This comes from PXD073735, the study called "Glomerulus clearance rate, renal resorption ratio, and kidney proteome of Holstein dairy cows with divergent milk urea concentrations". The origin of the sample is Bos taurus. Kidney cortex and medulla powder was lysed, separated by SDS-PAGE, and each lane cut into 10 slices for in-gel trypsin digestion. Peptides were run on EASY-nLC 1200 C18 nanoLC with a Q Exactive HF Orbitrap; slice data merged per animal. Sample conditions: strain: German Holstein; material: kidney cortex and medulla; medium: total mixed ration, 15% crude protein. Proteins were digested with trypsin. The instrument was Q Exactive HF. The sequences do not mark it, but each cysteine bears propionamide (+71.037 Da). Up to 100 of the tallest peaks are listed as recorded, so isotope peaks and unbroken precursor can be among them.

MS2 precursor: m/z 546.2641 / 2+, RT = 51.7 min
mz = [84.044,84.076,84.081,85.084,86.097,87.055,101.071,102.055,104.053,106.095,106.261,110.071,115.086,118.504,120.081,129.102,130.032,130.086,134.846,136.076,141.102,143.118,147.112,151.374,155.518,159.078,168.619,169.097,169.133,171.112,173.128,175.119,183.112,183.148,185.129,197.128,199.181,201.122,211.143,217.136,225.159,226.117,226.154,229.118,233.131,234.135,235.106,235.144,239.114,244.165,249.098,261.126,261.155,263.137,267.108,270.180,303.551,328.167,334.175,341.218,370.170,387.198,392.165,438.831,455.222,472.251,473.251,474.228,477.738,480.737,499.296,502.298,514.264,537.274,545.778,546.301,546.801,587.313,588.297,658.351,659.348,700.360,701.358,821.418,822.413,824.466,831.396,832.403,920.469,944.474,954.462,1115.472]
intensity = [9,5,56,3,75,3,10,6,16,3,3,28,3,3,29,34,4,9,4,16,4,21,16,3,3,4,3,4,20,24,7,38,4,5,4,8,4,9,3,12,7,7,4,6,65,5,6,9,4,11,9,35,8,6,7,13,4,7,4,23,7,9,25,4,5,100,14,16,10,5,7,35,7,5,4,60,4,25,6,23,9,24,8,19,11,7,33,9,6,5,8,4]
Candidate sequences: {"M(ox)LMLDPAER": 0.99}
Molecular formula: C45H78N12O15S2; Precursor error: -1.3 ppm; Backbone bonds with an ion: 5 of 8; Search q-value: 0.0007; Organism: Bos taurus; Observed mass: 1090.514 Da; Residues whose order the peaks leave open: L4-D5, P6-E8
Annotated peaks: 175.12 = y1; 472.25 = y4; 700.36 = y6; 831.40 = y7; 944.47 = y8; 261.13 = b2; 392.17 = b3; 455.22 = y4-NH3; 197.13 = b2-CH4SO; 328.17 = b3-CH4SO; 233.13 = a2; 514.26 = prec-CH4SO 2+; 84.04 = Imm-E-H2O; 86.10 = Imm-L/I; 102.06 = Imm-E; 104.05 = Imm-M; 234.14 = a2 13C; 473.25 = y4 13C; 701.36 = y6 13C; 832.40 = y7 13C